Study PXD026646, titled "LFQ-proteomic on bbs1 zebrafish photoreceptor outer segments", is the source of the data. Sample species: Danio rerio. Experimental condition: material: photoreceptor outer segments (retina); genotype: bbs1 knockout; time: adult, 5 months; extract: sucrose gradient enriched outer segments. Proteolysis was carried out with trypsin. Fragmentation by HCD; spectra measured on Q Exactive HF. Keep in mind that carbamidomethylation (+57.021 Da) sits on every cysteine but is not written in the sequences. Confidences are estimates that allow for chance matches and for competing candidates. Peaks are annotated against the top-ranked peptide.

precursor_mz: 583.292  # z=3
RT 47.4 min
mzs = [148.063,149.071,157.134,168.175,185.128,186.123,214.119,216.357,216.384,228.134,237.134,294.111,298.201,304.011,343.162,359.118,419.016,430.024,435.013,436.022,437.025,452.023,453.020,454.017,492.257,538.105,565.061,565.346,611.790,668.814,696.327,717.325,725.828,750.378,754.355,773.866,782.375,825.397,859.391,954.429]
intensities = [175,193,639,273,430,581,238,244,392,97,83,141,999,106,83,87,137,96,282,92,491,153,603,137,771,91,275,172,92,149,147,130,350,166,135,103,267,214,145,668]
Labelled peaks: y6 at 696.327 | y7 at 859.391 | y10(2+) at 611.790 | y12(2+) at 725.828 | y13(2+) at 782.375 | b2 at 185.128 | y2-H2O at 186.123 | y12-NH3(2+) at 717.325 | y13-CH4SO(2+) at 750.378 | y13-NH3(2+) at 773.866 | a2 at 157.134
Leading candidate: ALLNNSYLYHM[Oxidation]AHGK
Confidence: 90%
Runners-up: none
PTMs: oxidation on M11; Molecular formula: C78H118N22O22S; Intensity explained: 29%; Bonds covered: 5 of 14; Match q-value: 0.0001; Taxon: Danio rerio
Further peaks fit a co-eluting peptide: NVEAFDPGYR [z=2] - b2 at 214.119 | b3 at 343.162 | y4 at 492.257 | y6 at 754.355 | y8 at 954.429